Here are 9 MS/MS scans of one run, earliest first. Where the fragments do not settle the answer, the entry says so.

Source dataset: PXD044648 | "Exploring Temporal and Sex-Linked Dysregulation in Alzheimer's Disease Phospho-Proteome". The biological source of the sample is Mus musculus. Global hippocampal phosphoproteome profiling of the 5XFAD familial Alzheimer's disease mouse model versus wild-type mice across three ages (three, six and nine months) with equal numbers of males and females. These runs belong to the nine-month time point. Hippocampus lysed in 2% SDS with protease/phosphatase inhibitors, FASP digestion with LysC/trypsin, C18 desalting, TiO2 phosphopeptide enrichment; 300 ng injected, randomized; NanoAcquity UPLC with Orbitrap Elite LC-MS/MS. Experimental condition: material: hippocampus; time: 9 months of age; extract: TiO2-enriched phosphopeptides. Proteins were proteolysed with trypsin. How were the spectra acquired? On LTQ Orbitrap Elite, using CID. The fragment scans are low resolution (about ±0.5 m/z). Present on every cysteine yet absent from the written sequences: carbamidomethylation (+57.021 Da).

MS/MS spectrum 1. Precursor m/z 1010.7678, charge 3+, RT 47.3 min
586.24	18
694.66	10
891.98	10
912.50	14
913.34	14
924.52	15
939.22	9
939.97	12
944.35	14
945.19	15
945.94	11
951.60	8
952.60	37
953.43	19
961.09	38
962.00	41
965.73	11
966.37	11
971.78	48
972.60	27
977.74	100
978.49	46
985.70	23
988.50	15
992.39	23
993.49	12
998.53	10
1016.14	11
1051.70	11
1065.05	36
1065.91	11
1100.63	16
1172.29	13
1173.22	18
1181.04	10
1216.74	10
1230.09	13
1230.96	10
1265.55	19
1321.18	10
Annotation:
| m/z | ion |
|---|---|
| 586.24 | y(6) |
| 1065.05 | y(21)++ |
| 1100.63 | y(22)++ +A |
| 1230.09 | y(25)++ +N[Deamidated]GS |
| 1265.55 | y(26)++ +A |
| 924.52 | y(28)+++ +LQ |
| 998.53 | b(10) |
| 1181.04 | y(25)-H3PO4++ |
| 1216.74 | y(26)-H3PO4++ |
| 939.97 | b(19)-H3PO4++ |
| 1016.14 | y(21)-H3PO4++ or y(20)++ |
| 977.74 | precursor-H3PO4+++ |
Hits:
- EELQAN[Deamidated]GSAPAADKEEPAS[Phospho]GSAAT[Phospho]PAAAEK at M+1 | 65%
- EELQANGSAPAADKEEPAS[Phospho]GSAAT[Phospho]PAAAEK at M+2 | 15%
- EELQANGSAPAADKEEPASGS[Phospho]AAT[Phospho]PAAAEK at M+2 | 5%
- something else | 15%

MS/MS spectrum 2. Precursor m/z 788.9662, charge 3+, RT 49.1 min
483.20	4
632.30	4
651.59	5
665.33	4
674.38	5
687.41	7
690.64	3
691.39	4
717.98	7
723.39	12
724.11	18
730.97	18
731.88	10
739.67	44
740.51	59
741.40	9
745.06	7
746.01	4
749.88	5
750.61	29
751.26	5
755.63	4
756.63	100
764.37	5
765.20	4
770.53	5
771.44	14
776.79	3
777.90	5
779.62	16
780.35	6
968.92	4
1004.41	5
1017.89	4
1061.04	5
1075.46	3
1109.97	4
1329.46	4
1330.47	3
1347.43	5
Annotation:
| m/z | ion |
|---|---|
| 632.30 | y(13)++ |
| 687.41 | b(13)++ |
| 1017.89 | b(20)++ |
| 1109.97 | b(22)++ +AL |
| 483.20 | y(11)-H3PO4++ |
| 779.62 | y(16)-H3PO4++ |
| 691.39 | b(7)-H2O |
| 1075.46 | b(11)-H3PO4 |
| 968.92 | b(20)-H3PO4++ |
| 1061.04 | b(22)-H3PO4++ |
| 756.63 | precursor-H3PO4+++ |
Hits:
- NHPGSDTS[Phospho]PEAEAS[Phospho]S[Phospho]GGGGVALK | 70%
- NHPGS[Phospho]DTSPEAEAS[Phospho]S[Phospho]GGGGVALK | 15%
- something else | 15%
Too few site-determining ions to place the modification firmly.

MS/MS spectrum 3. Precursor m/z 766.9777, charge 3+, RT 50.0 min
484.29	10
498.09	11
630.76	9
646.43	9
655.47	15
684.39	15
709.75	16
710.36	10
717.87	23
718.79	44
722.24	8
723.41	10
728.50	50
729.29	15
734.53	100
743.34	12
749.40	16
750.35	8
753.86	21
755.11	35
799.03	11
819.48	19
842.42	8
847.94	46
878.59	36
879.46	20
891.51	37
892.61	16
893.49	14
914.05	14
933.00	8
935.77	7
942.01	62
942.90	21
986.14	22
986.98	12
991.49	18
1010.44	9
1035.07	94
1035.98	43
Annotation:
| m/z | ion |
|---|---|
| 498.09 | y(4) |
| 630.76 | y(11)++ |
| 819.48 | y(14)++ +PLS[Phospho] |
| 847.94 | y(15)++ +G |
| 891.51 | y(16)++ +S |
| 942.01 | y(17)++ +T |
| 991.49 | y(18)++ +V |
| 1035.07 | y(19)++ +S |
| 799.03 | y(15)-H3PO4++ |
| 842.42 | y(16)-H3PO4++ |
| 986.14 | y(19)-H3PO4++ |
| 935.77 | b(18)-H3PO4++ |
| 734.53 | precursor-H3PO4+++ |
Hits:
- TESVTSGPLS[Phospho]PEGS[Phospho]PSKS[Phospho]PSK | 50%
- TESVTSGPLS[Phospho]PEGSPS[Phospho]KS[Phospho]PSK | 10%
- TESVTSGPLS[Phospho]PEGS[Phospho]PSKSPS[Phospho]K | 10%
- TESVTSGPLS[Phospho]PEGSPSKS[Phospho]PS[Phospho]K | 10%
- something else | 20%
Too few site-determining ions to place the modification firmly.

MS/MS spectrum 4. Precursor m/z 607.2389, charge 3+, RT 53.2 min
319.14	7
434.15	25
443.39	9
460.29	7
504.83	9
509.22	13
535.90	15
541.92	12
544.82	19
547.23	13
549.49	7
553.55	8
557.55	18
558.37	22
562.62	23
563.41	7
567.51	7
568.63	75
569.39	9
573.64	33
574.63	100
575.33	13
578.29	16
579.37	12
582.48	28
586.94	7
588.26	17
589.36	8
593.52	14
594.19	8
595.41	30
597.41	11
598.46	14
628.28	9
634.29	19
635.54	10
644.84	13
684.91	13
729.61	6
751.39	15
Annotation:
| m/z | ion |
|---|---|
| 319.14 | y(3) +GSR |
| 434.15 | y(4) +D |
| 547.23 | y(5) +I |
| 634.29 | y(6) +S |
| 562.62 | y(10)++ |
| 558.37 | b(9)++ |
| 751.39 | b(13)++ |
| 509.22 | b(9)-H3PO4++ |
| 544.82 | b(10)-H3PO4++ |
| 588.26 | b(11)-H3PO4++ |
| 644.84 | b(12)-H3PO4++ |
| 574.63 | precursor-H3PO4+++ |
Hits:
- S[Phospho]RTASLT[Phospho]S[Phospho]AASIDGSR | 15%
- SRTAS[Phospho]LT[Phospho]S[Phospho]AASIDGSR | 15%
- S[Phospho]RTAS[Phospho]LTS[Phospho]AASIDGSR | 10%
- SRT[Phospho]ASLT[Phospho]S[Phospho]AASIDGSR | 10%
- something else | 50%
Too few site-determining ions to place the modification firmly.

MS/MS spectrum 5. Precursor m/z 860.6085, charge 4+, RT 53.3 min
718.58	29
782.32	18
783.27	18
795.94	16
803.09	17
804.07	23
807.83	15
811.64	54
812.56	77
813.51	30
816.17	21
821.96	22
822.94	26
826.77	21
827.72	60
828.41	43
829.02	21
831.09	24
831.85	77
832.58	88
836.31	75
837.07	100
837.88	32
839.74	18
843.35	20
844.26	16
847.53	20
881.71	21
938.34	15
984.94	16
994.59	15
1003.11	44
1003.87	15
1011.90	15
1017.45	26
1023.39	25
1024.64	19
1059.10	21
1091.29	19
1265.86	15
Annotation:
| m/z | ion |
|---|---|
| 994.59 | y(8) |
| 718.58 | y(12)++ |
| 827.72 | y(21)+++ |
| 1003.11 | b(17)++ |
| 1059.10 | y(19)-H3PO4++ |
| 782.32 | b(14)-H3PO4++ or b(20)+++ |
| 938.34 | b(16)++ or y(16)++ |
| 836.31 | precursor-H3PO4++++ |
Hits:
- TEDERITNHEDGS[Phospho]PVN[Deamidated]EPNETT[Phospho]PLTEPEK | 20%
- TEDERITNHEDGS[Phospho]PVNEPN[Deamidated]ETT[Phospho]PLTEPEK | 15%
- TEDERITN[Deamidated]HEDGS[Phospho]PVNEPNETT[Phospho]PLTEPEK | 10%
- something else | 55%

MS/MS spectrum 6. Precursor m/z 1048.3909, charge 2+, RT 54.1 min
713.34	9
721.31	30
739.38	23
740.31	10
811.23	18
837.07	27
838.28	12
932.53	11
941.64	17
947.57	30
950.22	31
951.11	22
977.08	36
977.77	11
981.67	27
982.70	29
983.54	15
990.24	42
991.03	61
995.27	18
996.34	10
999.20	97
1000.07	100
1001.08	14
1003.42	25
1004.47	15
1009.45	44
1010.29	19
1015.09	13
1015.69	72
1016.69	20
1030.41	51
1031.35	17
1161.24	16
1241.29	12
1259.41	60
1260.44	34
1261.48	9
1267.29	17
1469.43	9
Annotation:
| m/z | ion |
|---|---|
| 811.23 | y(7) |
| 995.27 | y(9) +PS |
| 1259.41 | y(11) +PS[Phospho] |
| 1469.43 | y(13) +PI |
| 982.70 | y(18)++ |
| 837.07 | b(8) |
| 713.34 | y(7)-H3PO4 |
| 1161.24 | y(11)-H3PO4 |
| 1241.29 | y(11)-H2O |
| 739.38 | b(8)-H3PO4 |
| 1003.42 | b(10)-H3PO4 |
| 1267.29 | b(12)-H2O |
| 999.20 | precursor-H3PO4++ |
| 740.31 | b(8)-H3PO4 M+1 |
| 996.34 | y(9) M+1 |
| 1004.47 | b(10)-H3PO4 M+1 |
| 1260.44 | y(11) M+1 |
Hits:
- MGPSSS[Phospho]PIPS[Phospho]PSPS[Phospho]PTDSK | 20%
- MGPSS[Phospho]SPIPS[Phospho]PSPS[Phospho]PTDSK | 10%
- MGPS[Phospho]SSPIPS[Phospho]PSPS[Phospho]PTDSK | 10%
- MGPSSS[Phospho]PIPSPS[Phospho]PS[Phospho]PTDSK | 5%
- something else | 55%
Too few site-determining ions to place the modification firmly.

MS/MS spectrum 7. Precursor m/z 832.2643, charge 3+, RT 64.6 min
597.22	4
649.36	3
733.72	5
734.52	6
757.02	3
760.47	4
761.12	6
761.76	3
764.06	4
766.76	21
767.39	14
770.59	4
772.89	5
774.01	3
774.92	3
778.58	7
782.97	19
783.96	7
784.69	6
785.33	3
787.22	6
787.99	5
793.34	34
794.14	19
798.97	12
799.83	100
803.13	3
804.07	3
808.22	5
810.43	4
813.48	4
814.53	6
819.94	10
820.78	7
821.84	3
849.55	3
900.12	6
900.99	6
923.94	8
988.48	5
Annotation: none made
Hits: no peptide assigned

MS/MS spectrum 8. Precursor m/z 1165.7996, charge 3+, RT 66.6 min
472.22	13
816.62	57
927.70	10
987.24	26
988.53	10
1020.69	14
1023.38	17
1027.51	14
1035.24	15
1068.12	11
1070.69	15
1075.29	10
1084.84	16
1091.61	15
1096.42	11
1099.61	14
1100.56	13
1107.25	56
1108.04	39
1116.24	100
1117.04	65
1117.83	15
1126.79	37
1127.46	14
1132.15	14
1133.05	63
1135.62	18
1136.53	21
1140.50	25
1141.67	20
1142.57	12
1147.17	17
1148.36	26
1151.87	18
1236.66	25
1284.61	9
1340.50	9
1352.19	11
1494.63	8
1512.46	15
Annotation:
| m/z | ion |
|---|---|
| 472.22 | y(4) |
| 927.70 | y(15)++ |
| 1020.69 | y(17)++ +GE |
| 1084.84 | y(18)++ +E |
| 1135.62 | y(19)++ +T |
| 1236.66 | y(21)++ +TT |
| 1023.38 | b(10) |
| 1127.46 | b(12)-H3PO4 |
| 1494.63 | b(15)-H2O |
| 1096.42 | a(11) |
| 1512.46 | b(15) or b(27)++ |
| 1133.05 | precursor-H3PO4+++ |
Hits:
- GSAES[Phospho]PDEGITTTEGEGECEQT[Phospho]PEELEPVEK at M+1 | 50%
- GS[Phospho]AESPDEGITTTEGEGECEQT[Phospho]PEELEPVEK at M+1 | 10%
- something else | 40%
Too few site-determining ions to place the modification firmly.

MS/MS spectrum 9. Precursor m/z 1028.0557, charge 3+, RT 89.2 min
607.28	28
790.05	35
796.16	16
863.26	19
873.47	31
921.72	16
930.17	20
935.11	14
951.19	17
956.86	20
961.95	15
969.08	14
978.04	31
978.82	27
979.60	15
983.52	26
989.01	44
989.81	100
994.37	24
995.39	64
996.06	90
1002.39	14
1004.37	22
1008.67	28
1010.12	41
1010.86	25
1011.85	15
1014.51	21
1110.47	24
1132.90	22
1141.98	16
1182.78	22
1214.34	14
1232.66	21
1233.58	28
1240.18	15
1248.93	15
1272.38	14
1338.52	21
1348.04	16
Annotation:
| m/z | ion |
|---|---|
| 607.28 | y(11)++ |
| 790.05 | y(14)++ +PST[Phospho] |
| 873.47 | y(15)++ +S[Phospho] |
| 930.17 | y(16)++ +L |
| 1110.47 | y(19)++ +S[Phospho]PP |
| 1182.78 | y(21)++ +GS |
| 863.26 | b(8) |
| 1348.04 | b(23)++ |
| 796.16 | b(15)-H3PO4++ |
| 1002.39 | a(9) |
| 978.04 | y(18)-H3PO4++ or y(17)++ |
| 995.39 | precursor-H3PO4+++ |
Hits:
- GYSYFTGSS[Phospho]PPLS[Phospho]PST[Phospho]PSES[Phospho]PTFSPGK | 25%
- GYSYFTGSS[Phospho]PPLS[Phospho]PST[Phospho]PSESPTFS[Phospho]PGK | 15%
- GYSYFTGSS[Phospho]PPLS[Phospho]PS[Phospho]TPSES[Phospho]PTFSPGK | 15%
- GYSYFTGSS[Phospho]PPLS[Phospho]PSTPSES[Phospho]PTFS[Phospho]PGK | 10%
- something else | 35%
Too few site-determining ions to place the modification firmly.